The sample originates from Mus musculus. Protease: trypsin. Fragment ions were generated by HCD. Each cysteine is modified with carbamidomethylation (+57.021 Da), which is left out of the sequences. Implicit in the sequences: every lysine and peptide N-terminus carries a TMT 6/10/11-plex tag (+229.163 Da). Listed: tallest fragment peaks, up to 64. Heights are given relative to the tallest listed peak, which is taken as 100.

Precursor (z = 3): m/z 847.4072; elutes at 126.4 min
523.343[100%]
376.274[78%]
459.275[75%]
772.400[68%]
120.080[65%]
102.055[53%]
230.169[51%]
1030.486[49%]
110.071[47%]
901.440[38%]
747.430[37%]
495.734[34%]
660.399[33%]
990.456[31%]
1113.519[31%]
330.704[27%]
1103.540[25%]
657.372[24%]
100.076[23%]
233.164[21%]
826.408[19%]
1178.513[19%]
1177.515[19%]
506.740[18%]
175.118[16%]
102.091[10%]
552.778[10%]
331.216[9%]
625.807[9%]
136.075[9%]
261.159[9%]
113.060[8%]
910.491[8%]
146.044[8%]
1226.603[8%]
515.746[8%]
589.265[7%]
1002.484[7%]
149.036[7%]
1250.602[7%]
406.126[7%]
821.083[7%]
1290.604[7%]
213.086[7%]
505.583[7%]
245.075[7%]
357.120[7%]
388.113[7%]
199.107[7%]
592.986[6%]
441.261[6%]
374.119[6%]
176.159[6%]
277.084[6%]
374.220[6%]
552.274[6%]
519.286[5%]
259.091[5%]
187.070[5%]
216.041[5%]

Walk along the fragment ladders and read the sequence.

Precursor m/z = 847.4072, charge = 3+, neutral mass = 2539.200 Da.

Take water plus a proton (19.018) as the start and read the y series from the C-terminus:
y1 376.274: +357.256 = K(+229.16)
y2 523.343: +147.069 = F
y3 660.399: +137.056 = H
y4 747.430: +87.031 = S
y5 990.456: +243.026 = Y(+79.97)
y6 1103.540: +113.084 = L/I
y7 1250.602: +147.062 = F
How far from the last y ion to MH+? 1289.61 = a gap that this step does not resolve

We read the b series from the N-terminus, starting from a proton (1.007):
b1 331.216: +330.209 = T with the terminal +229.16
b2 459.275: +128.059 = Q
b4 657.372: +198.097 = a gap that may be P + T (this step gives no order)
b5 772.400: +115.028 = D
b6 901.440: +129.040 = E
b7 1030.486: +129.046 = E
b8 1177.515: +147.029 = M(+15.99)
b9 1290.604: +113.089 = L/I

The steps fix TQ{198.097}DEEM[Oxidation]LFLY[Phospho]SHFK, where a mass stands for residues that they leave open. Mass does not tell L from I, so L stands for either.

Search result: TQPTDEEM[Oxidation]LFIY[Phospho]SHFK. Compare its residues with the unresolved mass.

198.097 Da is PT, whose residues add up to 198.100.
The whole peptide comes to 2539.211 Da, against 2539.200 measured.

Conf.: 99%
Interpreted peaks:
- y1, 376.27
- y2, 523.34
- y3, 660.40
- y3(2+), 330.70
- y4, 747.43
- y4(2+), 374.22
- y5, 990.46
- y5(2+), 495.73
- y6, 1103.54
- y6(2+), 552.27
- y7, 1250.60
- y7(2+), 625.81
- b1, 331.22
- b2, 459.28
- b4, 657.37
- b5, 772.40
- b6, 901.44
- b7, 1030.49
- b8, 1177.52
- b9, 1290.60
- b2-H2O, 441.26
- b8-CH4SO, 1113.52
- b9-CH4SO, 1226.60
- a7, 1002.48
- internal-PT, 199.11
- internal-LF-CO, 233.16
- internal-DE, 245.08
- internal-EE, 259.09
- internal-LF, 261.16
- internal-EM[Oxidation], 277.08
- internal-IY[Phospho], 357.12
- internal-DEE, 374.12
- internal-EEM[Oxidation]-H2O, 388.11
- internal-EEM[Oxidation], 406.13
- immonium E, 102.06
- immonium H, 110.07
- immonium F, 120.08
- immonium Y, 136.08
- immonium Y(ph), 216.04
- cleaved tag, 230.17
- b8 iso1, 1178.51